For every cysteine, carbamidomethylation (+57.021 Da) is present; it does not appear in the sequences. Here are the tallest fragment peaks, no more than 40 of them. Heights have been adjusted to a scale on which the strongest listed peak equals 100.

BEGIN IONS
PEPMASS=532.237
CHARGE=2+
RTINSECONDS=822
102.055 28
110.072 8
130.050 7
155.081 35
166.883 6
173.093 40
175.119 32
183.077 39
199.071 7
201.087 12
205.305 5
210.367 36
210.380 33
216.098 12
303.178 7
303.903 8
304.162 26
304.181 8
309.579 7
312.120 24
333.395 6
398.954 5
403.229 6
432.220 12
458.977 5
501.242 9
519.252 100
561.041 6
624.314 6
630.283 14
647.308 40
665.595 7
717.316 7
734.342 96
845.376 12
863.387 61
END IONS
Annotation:
- a1, 102.055
- a2, 173.093
- y1, 175.119
- b2-18, 183.077
- b2, 201.087
- internal SQ, 216.098
- y2, 304.162
- b3-18, 312.120
- y3, 432.220
- y4-18, 501.242
- y4, 519.252
- y5-17, 630.283
- y5, 647.308
- y6-17, 717.316
- y6, 734.342
- y7-18, 845.376
- y7, 863.387
Best hit: Q[Deamidated]AESQSQER (confidence 0.99)
Modifications: deamidation on Q1
Theoretical neutral mass: 1062.4578 Da
Intensity explained: 73%
Protein: Cornulin (CRNN, Q9UBG3)
Position in protein: 170-178

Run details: The biological material was derived from Homo sapiens. The sample: material: stimulated saliva; extract: LysC and trypsin digest; method: nano-LC C18 reversed phase, Q Exactive HF, top12 DDA HCD. Protein digestion was performed with trypsin. For these spectra the fragmentation method was HCD.